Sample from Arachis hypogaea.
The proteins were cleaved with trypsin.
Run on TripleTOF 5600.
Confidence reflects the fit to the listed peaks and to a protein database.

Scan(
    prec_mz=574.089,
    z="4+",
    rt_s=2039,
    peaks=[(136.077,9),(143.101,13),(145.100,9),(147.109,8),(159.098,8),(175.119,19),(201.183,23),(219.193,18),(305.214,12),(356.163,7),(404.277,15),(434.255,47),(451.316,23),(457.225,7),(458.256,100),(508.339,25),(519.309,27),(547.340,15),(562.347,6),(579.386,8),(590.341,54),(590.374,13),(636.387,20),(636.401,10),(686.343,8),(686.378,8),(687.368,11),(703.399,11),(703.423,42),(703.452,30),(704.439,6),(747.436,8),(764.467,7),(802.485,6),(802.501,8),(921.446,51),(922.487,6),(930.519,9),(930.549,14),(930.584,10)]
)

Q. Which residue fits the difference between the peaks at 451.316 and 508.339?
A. With a residue mass of 57.021, glycine (G) matches the gap of 57.023.

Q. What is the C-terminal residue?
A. Lysine [K].

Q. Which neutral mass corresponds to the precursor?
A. The calculation (m/z − 1.00728) × 4 returns 2292.327 Da.

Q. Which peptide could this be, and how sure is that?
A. [+304.2054]-VDALVAGIGTGGTIQGAGK[+304.2054] 0.99

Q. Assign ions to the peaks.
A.
305.21,whole tag
404.28,b(1)
451.32,y(1)
508.34,y(2)
519.31,b(2)
562.35,a(3)
579.39,y(3)
590.34,b(3)
636.40,y(4)
703.42,b(4)
747.44,y(5)-NH3
764.47,y(5)
802.50,b(5)
930.55,b(7)

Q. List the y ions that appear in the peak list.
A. y1, y2, y3, y4 and y5.

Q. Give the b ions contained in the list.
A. b1, b2, b3, b4, b5 and b7.